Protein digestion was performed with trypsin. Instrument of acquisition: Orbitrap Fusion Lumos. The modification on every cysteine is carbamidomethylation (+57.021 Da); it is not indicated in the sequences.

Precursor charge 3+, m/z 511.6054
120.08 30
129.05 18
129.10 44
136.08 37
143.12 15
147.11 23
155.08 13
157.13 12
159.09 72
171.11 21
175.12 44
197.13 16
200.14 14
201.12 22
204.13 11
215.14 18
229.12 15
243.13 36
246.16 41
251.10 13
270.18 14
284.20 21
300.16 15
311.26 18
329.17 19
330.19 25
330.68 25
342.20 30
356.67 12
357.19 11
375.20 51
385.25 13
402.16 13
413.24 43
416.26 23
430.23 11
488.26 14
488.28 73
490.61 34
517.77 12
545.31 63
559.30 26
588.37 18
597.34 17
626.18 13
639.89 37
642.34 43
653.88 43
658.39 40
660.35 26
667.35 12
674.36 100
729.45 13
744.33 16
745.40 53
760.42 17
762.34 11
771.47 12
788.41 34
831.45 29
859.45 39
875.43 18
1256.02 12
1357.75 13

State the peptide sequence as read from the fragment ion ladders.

At charge 3+, a precursor m/z of 511.6054 gives a neutral mass of 1531.794 Da.

y series, read from the C-terminus, starting from water plus a proton (19.018):
y1 175.12: +156.10 = R
y2 246.16: +71.04 = A
y3 375.20: +129.04 = E
y4 488.28: +113.08 = L/I
y5 674.36: +186.08 = W
y6 745.40: +71.04 = A
Going from the last y ion to the whole peptide (MH+): 787.40 = an open gap

Starting from a proton (1.007), the b series reads from the N-terminus:
b ion 488.26: +487.25 = an open gap
b ion 559.30: +71.04 = A
b ion 660.35: +101.05 = T
b ion 788.41: +128.06 = Q
b ion 859.45: +71.04 = A

From these steps alone: [gap 487.25]ATQAWLEAR. Each L may be isoleucine.

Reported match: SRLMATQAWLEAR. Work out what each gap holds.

SRLM accounts for the 487.25 gap (calc. 487.258).
The whole peptide comes to 1531.793 Da, against 1531.794 measured.

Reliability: 99%
Annotated peaks:
* 159.09 = Imm-W
* 175.12 = y1
* 215.14 = internal-LE-CO
* 243.13 = internal-LE
* 246.16 = y2
* 329.17 = y5-NH3++
* 330.68 = b6++
* 357.19 = y3-H2O
* 375.20 = y3
* 430.23 = b8++
* 488.26 = b4
* 488.28 = y4
* 559.30 = b5
* 642.34 = b6-H2O
* 660.35 = b6
* 674.36 = y5
* 745.40 = y6
* 760.42 = a7
* 788.41 = b7
* 831.45 = a8
* 859.45 = b8